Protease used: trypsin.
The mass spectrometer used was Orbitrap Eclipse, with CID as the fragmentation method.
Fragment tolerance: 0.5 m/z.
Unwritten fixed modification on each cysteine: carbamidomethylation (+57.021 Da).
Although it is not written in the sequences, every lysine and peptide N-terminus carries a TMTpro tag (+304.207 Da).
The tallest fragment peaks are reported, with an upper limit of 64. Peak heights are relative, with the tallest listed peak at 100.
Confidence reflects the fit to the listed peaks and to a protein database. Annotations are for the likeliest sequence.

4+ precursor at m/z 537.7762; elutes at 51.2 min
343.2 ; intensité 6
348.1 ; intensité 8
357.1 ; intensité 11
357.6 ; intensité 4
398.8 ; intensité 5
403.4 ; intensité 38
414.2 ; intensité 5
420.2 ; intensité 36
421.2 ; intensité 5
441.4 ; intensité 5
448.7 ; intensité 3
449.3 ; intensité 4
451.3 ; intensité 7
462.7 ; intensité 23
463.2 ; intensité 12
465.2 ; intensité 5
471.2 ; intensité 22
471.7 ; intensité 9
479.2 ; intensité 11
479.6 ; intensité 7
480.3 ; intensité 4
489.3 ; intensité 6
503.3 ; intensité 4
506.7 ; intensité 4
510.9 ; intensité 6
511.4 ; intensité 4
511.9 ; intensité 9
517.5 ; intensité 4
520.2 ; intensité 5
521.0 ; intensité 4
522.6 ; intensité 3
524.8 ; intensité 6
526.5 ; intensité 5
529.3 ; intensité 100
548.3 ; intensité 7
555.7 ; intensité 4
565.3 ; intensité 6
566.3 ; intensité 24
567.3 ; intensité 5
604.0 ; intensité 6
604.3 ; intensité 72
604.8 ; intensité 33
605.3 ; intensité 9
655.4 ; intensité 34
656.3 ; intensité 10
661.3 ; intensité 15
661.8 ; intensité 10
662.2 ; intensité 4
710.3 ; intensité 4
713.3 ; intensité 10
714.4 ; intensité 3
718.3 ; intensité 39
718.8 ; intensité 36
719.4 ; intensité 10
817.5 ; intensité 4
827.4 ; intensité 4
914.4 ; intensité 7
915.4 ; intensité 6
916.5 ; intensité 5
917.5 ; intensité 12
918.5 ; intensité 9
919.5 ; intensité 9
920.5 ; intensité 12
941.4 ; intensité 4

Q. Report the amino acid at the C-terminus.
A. K, lysine.

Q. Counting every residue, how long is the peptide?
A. Its length is 12 residues.

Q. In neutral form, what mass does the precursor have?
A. Evaluating 4 × (m/z − 1.00728) gives 2147.076 Da.

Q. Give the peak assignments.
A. y1 +K (451.3); y7²⁺ (604.3); y7³⁺ (403.4); y8²⁺ +N (661.3); y9²⁺ +N (718.3); b1 +C (465.2); b2 +T (566.3); b3 +F (713.3); b4 +N (827.4); b5 +N (941.4); b2-H2O (548.3); b8-H2O²⁺ (655.4); b2 13C (567.3); b3 13C (714.4)

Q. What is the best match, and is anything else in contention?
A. CTFNNPCEVDRK
ID confidence: 0.99
Runners-up: none

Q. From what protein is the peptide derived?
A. Serine protease (KY5_5125, A0A291QFA6), residues 234 to 245.

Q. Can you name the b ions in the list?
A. b1, b2, b3, b4 and b5.

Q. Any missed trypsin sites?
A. missed=1; after R11.